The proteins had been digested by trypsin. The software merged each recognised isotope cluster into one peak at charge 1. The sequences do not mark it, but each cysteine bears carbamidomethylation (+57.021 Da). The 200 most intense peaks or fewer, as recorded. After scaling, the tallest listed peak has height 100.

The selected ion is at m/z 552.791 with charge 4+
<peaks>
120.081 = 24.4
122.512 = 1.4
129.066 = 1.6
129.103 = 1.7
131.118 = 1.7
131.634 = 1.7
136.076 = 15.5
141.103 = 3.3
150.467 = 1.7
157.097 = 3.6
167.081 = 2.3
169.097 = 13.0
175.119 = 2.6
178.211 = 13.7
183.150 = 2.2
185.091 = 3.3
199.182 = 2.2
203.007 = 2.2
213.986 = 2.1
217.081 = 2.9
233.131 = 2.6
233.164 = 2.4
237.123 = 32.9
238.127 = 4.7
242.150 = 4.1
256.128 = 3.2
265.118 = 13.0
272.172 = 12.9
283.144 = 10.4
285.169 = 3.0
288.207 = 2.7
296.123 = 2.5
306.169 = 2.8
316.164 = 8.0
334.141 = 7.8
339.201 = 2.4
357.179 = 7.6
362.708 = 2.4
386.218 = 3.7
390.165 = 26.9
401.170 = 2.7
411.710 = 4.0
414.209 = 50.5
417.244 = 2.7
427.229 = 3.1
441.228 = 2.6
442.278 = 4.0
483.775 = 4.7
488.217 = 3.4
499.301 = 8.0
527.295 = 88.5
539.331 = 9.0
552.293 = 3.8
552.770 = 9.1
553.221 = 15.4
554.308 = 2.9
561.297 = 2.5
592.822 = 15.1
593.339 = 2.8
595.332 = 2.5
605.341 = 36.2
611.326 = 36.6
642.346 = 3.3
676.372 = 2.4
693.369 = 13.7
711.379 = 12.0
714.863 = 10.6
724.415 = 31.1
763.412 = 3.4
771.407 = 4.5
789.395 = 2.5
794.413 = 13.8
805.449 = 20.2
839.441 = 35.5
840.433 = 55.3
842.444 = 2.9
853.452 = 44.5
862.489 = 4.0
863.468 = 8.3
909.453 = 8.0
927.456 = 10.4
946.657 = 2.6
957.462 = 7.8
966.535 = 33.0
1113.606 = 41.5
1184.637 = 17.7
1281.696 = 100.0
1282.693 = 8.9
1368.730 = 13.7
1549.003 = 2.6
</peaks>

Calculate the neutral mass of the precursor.
The expression (m/z − 1.00728) × 4 evaluates to 2207.135 Da.

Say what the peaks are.
175.119 y1, 288.207 y2, 417.244 y3, 611.326 y5, 306.169 y5++, 724.415 y6, 362.708 y6++, 853.452 y7, 427.229 y7++, 966.535 y8, 483.775 y8++, 1113.606 y9, 1184.637 y10, 592.822 y10++, 1281.696 y11, 1368.730 y12, 561.297 y15+++, 285.169 b2, 414.209 b3, 527.295 b4, 711.379 b6, 840.433 b7, 927.456 b8, 693.369 b6-H2O, 411.710 b7-H2O++, 909.453 b8-H2O, 386.218 a3, 499.301 a4, 141.103 int. PA-CO, 157.097 int. PS-CO, 167.081 int. PS-H2O, 169.097 int. PA, 185.091 int. PS, 217.081 int. SE, 256.128 int. SPA, 316.164 int. PAF, 401.170 int. PSES, 120.081 immonium F, 1282.693 y11 iso1

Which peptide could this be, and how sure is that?
RQELPSESPAFIELGHELR (0.99)

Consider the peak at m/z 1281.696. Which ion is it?
mz=1281.696; ion=y11; description=the last 11 residues (PAFIELGHELR), charge 1+

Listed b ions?
b2, b3, b4, b6, b7 and b8.